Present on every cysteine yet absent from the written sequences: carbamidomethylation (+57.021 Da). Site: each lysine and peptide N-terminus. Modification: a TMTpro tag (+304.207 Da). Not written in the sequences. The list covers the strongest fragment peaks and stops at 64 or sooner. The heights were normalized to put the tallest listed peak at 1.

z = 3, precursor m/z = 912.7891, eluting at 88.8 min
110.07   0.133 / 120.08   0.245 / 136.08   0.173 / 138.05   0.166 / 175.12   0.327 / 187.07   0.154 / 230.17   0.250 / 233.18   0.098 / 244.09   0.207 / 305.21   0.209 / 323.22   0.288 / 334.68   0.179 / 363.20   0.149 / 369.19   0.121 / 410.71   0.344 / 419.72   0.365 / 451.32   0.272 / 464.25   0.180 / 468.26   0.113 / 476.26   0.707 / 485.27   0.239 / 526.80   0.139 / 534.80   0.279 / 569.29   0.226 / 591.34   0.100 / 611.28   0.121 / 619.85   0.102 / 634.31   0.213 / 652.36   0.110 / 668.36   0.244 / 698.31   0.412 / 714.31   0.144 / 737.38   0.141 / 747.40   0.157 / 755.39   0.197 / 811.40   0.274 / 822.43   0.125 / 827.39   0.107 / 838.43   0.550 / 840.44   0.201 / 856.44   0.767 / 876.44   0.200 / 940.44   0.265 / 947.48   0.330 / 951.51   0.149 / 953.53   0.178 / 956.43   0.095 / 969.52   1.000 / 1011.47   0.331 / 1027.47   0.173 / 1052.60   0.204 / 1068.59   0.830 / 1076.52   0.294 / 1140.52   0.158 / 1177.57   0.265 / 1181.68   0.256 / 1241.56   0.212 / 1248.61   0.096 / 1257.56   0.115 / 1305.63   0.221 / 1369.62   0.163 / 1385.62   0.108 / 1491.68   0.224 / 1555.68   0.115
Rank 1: M[+31.9898]TVSTLVLGEGATEAEISM[+15.9949]TSTR
Confidence: 0.80
Runners-up: something unlisted [0.20]
What each peak is:
175.12  y1
187.07  internal GE
244.09  internal GEG
305.21  tag ion
363.20  y3
464.25  y4
569.29  b2
611.28  y5
634.31  y6-CH4SO
668.36  b3
698.31  y6
737.38  b4-H2O
747.40  y7-CH4SO
755.39  b4
811.40  y7
838.43  b5-H2O
856.44  b5
876.44  y8-CH4SO
940.44  y8
947.48  y9-CH4SO
951.51  b6-H2O
969.52  b6
1011.47  y9
1068.59  b7
1076.52  y10-CH4SO
1140.52  y10
1177.57  y11-CH4SO
1181.68  b8
1241.56  y11
1248.61  y12-CH4SO
1305.63  y13-CH4SO
1369.62  y13
1491.68  y15-CH4SO
1555.68  y15

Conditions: Source species: Homo sapiens. Digestion: trypsin. Instrument: Orbitrap Exploris 480, HCD.